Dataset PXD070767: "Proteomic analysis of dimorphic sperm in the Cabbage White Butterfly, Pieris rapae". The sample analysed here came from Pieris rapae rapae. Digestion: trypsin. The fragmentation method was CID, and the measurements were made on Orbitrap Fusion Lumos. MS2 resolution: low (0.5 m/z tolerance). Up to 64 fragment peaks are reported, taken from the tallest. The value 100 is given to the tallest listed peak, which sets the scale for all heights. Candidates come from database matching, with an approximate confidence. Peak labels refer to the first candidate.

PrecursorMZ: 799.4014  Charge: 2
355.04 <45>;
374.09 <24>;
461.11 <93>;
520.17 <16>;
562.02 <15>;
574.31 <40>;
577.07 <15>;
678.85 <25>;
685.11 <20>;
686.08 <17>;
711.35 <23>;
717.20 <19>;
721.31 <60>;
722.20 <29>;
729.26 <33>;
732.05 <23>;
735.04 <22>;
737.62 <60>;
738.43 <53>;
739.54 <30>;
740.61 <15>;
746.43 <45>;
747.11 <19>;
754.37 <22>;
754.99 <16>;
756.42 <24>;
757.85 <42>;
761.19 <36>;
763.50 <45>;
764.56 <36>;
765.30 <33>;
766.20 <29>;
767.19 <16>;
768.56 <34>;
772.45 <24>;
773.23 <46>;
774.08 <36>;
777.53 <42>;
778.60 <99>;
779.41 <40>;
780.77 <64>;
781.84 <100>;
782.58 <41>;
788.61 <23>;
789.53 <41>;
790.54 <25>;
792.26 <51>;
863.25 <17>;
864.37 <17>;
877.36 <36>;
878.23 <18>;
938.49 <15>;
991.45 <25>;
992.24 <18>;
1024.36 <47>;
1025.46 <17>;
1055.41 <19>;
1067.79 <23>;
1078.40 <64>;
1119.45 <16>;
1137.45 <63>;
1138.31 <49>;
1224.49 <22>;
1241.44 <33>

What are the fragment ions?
[(374.09, "y3 +QAR"), (461.11, "y4 +S"), (574.31, "y5 +I"), (721.31, "y6 +F"), (792.26, "y7 +A"), (863.25, "y8 +A"), (991.45, "y9 +Q"), (1078.40, "y10 +S"), (1241.44, "y11 +Y"), (520.17, "b4"), (877.36, "b8"), (1024.36, "b9 +F"), (1137.45, "b10 +I"), (1224.49, "b11 +S"), (717.20, "b6-18"), (1119.45, "b10-18"), (722.20, "y6 M+1"), (878.23, "b8 M+1"), (1025.46, "b9 M+1"), (1138.31, "b10 M+1")]

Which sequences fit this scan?
- DLQYSQAAFISQAR (near certain)

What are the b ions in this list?
b4, b8, b9, b10 and b11.

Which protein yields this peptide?
Cilia- and flagella-associated protein 157 (PIBRA_LOCUS12509, A0A9P0TWA1, Pieris brassicae), residues 536 to 549 (other genes whose proteins hold it: 1).

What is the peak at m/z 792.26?
At m/z 792.26: y7, corresponding to the last 7 residues (AFISQAR), charge 1+.

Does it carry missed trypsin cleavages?
No missed cleavages.